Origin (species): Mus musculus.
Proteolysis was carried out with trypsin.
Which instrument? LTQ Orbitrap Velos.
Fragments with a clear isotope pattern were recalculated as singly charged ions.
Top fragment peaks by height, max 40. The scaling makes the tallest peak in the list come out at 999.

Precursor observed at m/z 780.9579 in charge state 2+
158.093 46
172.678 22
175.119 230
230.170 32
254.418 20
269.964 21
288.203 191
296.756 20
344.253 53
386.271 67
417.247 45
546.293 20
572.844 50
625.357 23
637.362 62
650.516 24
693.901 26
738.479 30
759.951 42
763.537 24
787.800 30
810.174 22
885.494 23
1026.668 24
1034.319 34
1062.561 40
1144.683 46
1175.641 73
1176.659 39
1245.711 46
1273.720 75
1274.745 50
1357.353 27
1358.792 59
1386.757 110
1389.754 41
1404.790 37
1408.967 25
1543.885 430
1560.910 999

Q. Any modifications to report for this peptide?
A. Yes. The peptide carries the following: a TMT 6/10/11-plex tag on the N-terminus.

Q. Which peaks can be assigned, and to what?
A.
175.119  y1
288.203  y2
417.247  y3
546.293  y4
1062.561  y9
1175.641  y10
386.271  b1
1144.683  b8
572.844  b8^2+
1273.720  b9
637.362  b9^2+
693.901  b10^2+
158.093  y1-NH3
1560.910  precursor
230.170  intact tag

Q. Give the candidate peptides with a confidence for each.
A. (tmt)-RLAGQFLEELR (confident)

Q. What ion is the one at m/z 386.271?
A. m/z 386.271 corresponds to b1, i.e. the first residue (R), charge 1+.

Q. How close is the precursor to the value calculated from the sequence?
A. Using the theoretical m/z of 780.9566, one obtains an error of +1.7 ppm.